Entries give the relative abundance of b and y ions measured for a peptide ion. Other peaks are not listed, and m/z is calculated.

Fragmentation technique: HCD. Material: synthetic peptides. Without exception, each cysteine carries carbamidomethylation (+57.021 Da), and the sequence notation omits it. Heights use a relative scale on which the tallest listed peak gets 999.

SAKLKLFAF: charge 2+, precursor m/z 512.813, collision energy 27
159.076	301	b2
166.086	746	y1
237.123	555	y2
287.171	120	b3
384.192	84	y3
394.755	142	b7(2+)
400.255	304	b4
430.274	654	b8(2+)
433.779	999	y7(2+)
469.297	243	y8(2+)
497.276	52	y4
528.350	106	b5
625.371	351	y5
641.434	210	b6
738.455	692	y6
788.503	416	b7
859.540	486	b8
866.550	399	y7
937.587	16	y8

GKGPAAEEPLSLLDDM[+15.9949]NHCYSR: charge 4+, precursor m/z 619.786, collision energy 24
175.119	15	y1
186.124	69	b2
370.682	60	b8(2+)
411.235	59	b5
419.209	174	b9(2+)
425.214	22	y3
442.845	42	y10(3+)
475.751	82	b10(2+)
480.540	55	y11(3+)
482.272	108	b6
492.195	25	y7(2+)
509.550	48	y12(3+)
519.267	106	b11(2+)
549.708	46	y8(2+)
575.809	57	b12(2+)
579.596	527	y14(3+)
585.245	31	y4
607.222	427	y9(2+)
611.315	297	b7
663.764	823	y10(2+)
720.306	294	y11(2+)
740.357	376	b8
763.822	999	y12(2+)
820.364	171	y13(2+)
837.410	52	b9
868.890	225	y14(2+)
950.494	80	b10
1037.526	47	b11
1150.610	23	b12

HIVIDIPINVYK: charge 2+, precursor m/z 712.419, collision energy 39
147.113	999	y1
251.150	886	b2
310.176	348	y2
350.219	256	b3
394.737	99	b7(2+)
409.245	77	y3
463.303	68	b4
523.287	193	y4
578.330	320	b5
691.414	469	b6
733.424	395	y6
846.508	116	y7
1173.688	60	y10
1286.772	47	y11

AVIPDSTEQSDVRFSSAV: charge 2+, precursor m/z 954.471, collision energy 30
171.113	445	b2
284.197	107	b3
666.357	181	y6
765.425	463	y7
812.876	589	y15(2+)
869.418	107	y16(2+)
880.452	104	y8
967.484	245	y9
1095.543	316	y10
1224.585	244	y11
1325.633	171	y12
1412.665	294	y13
1527.692	169	y14
1624.745	999	y15